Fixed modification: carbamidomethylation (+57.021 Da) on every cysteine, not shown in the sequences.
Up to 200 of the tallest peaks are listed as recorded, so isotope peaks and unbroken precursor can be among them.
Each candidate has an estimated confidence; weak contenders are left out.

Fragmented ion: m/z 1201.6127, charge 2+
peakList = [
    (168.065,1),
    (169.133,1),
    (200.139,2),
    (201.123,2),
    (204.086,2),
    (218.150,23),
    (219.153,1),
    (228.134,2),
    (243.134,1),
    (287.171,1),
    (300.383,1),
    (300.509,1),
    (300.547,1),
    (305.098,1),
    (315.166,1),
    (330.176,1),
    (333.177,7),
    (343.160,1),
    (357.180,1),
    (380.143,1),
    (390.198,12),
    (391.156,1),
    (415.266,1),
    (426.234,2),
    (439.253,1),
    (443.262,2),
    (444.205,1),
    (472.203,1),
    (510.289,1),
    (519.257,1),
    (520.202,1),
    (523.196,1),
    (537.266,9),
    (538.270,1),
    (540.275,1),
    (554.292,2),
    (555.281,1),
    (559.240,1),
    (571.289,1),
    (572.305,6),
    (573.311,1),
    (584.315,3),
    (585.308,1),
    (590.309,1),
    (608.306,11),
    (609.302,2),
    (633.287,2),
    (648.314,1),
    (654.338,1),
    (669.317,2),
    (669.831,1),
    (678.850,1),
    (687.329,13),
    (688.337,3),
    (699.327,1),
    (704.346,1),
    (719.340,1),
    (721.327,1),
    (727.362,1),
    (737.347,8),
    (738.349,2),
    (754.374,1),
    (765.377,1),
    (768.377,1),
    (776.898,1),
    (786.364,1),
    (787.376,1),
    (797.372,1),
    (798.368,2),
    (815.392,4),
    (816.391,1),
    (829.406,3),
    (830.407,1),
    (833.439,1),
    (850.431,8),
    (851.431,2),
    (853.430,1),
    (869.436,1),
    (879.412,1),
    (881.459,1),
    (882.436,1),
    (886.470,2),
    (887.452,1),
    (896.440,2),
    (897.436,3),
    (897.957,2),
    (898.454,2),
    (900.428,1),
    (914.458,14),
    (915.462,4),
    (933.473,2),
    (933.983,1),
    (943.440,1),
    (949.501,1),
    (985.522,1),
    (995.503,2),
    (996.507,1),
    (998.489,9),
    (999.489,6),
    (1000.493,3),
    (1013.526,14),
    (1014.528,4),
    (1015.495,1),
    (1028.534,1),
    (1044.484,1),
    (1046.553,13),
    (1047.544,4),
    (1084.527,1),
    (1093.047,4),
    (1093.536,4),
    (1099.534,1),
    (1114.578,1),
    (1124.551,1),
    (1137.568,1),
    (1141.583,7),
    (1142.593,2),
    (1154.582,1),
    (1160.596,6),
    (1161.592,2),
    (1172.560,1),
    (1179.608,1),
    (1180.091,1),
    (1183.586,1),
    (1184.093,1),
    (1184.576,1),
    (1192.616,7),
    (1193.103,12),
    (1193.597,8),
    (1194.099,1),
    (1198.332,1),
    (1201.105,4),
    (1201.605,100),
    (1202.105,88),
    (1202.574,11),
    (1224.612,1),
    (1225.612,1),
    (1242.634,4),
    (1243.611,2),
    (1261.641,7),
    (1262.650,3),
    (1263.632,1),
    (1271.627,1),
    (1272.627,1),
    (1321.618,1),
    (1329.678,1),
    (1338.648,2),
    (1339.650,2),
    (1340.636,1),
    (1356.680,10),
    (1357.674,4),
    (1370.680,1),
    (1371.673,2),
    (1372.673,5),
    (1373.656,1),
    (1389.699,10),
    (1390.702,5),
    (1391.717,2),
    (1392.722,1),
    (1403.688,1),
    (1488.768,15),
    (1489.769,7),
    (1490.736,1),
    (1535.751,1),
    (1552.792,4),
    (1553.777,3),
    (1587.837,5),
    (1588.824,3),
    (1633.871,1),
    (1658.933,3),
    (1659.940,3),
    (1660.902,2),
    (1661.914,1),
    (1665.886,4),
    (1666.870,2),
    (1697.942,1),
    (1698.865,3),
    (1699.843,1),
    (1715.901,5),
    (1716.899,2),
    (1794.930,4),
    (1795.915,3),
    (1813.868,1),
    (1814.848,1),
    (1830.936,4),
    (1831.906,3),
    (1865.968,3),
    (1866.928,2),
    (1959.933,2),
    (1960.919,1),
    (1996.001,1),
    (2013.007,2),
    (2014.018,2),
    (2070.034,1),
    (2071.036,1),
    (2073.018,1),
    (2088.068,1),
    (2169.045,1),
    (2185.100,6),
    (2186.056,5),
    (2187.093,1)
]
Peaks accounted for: {"200.14": "y2-H2O", "201.12": "y2-NH3", "218.15": "y2", "219.15": "y2 M+1", "228.13": "internal NL", "243.13": "internal LE", "315.17": "y3-H2O", "330.18": "b3", "333.18": "y3", "343.16": "internal DQV", "390.20": "y4", "415.27": "a4", "426.23": "b4-NH3", "439.25": "internal PVLE", "443.26": "b4", "472.20": "internal NLED", "510.29": "internal PVLEA", "537.27": "y5", "538.27": "y5 M+1", "554.29": "b5-H2O", "555.28": "b5-NH3", "572.31": "b5", "573.31": "b5 M+1", "608.31": "y6", "669.32": "b6-H2O", "669.83": "b12-H2O(2+)", "678.85": "b12(2+)", "687.33": "b6", "688.34": "b6 M+1", "719.34": "y7-H2O", "727.36": "b13(2+)", "737.35": "y7", "738.35": "y7 M+1", "768.38": "b14-NH3(2+)", "776.90": "b14(2+)", "797.37": "b7-H2O", "798.37": "b7-NH3", "815.39": "b7", "816.39": "b7 M+1", "833.44": "b15(2+)", "850.43": "y8", "851.43": "y8 M+1", "896.44": "b8-H2O", "897.44": "b8-NH3", "897.96": "b16(2+)", "898.45": "b16(2+) M+1", "914.46": "b8", "915.46": "b8 M+1", "933.47": "b17(2+)", "933.98": "b17(2+) M+1", "949.50": "y9", "995.50": "b9-H2O", "996.51": "b9-H2O M+1", "998.49": "b18-NH3(2+)", "1013.53": "b9", "1014.53": "b9 M+1", "1028.53": "y10-H2O", "1046.55": "y10", "1084.53": "b20-NH3(2+)", "1093.05": "b20(2+)", "1124.55": "b10-NH3", "1137.57": "y21(2+)", "1141.58": "b10", "1142.59": "b10 M+1", "1160.60": "y11", "1161.59": "y11 M+1", "1192.62": "parent-H2O(2+)", "1193.10": "parent-NH3(2+)", "1193.60": "parent-NH3(2+) M+1", "1194.10": "parent-NH3(2+) M+2", "1224.61": "b11-H2O", "1225.61": "b11-H2O M+1", "1242.63": "b11", "1261.64": "y12", "1262.65": "y12 M+1", "1338.65": "b12-H2O", "1339.65": "b12-NH3", "1356.68": "b12", "1357.67": "b12 M+1", "1371.67": "y13-H2O", "1372.67": "y13-NH3", "1389.70": "y13", "1390.70": "y13 M+1", "1391.72": "y13 M+2", "1392.72": "y13 M+3", "1488.77": "y14", "1489.77": "y14 M+1", "1535.75": "b14-NH3", "1552.79": "b14", "1587.84": "y15", "1665.89": "b15", "1698.87": "y16-NH3", "1715.90": "y16", "1716.90": "y16 M+1", "1794.93": "b16", "1830.94": "y17", "1865.97": "b17", "1996.00": "b18-NH3", "2013.01": "b18", "2014.02": "b18 M+1", "2070.03": "b19", "2071.04": "b19 M+1", "2185.10": "b20", "2187.09": "y20"}
Putative IDs:
* KSNLEDQVVQTNPVLEAFGN(+0.98)AK | 99%
Mods: deamidation on N20
Formula: C104H168N28O37
Matched intensity: 56%
Species: Psylliodes chrysocephalus
Neutral mass: 2401.211 Da
Stretches of unproven order: A21-K22

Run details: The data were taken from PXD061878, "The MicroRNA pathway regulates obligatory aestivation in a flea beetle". The origin of the sample is Psylliodes chrysocephalus. Recorded for this sample: material: whole body, adult females (pool of 4). Proteins were subjected to digestion with trypsin. Mass spectrometer Q Exactive, fragmentation HCD.